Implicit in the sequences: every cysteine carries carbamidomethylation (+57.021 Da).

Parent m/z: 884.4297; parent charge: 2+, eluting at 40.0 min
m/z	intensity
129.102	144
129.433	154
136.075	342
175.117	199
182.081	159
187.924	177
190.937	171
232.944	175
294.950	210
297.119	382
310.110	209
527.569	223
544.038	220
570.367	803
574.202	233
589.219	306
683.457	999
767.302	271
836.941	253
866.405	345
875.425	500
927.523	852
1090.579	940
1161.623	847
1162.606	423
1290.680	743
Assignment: EQGYEAYEDLPKGIR (confidence 99%)
Calculated mass: 1766.8475 Da | Precursor mass error: -1.5 ppm | Explained intensity: 67% | Backbone bonds with an ion: 7 of 14 | Stretches of unproven order: E1-Y4, E8-D9, P11-I14
Assignments:
136.075 → imm. Y
175.117 → y1
297.119 → b3-H2O
570.367 → y5
589.219 → b5-H2O
683.457 → y6
875.425 → p-H2O 2+
927.523 → y8
1090.579 → y9
1161.623 → y10
1290.680 → y11

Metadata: The sample comes from Homo sapiens. Peptides were generated by digestion with trypsin. Fragmentation type: HCD.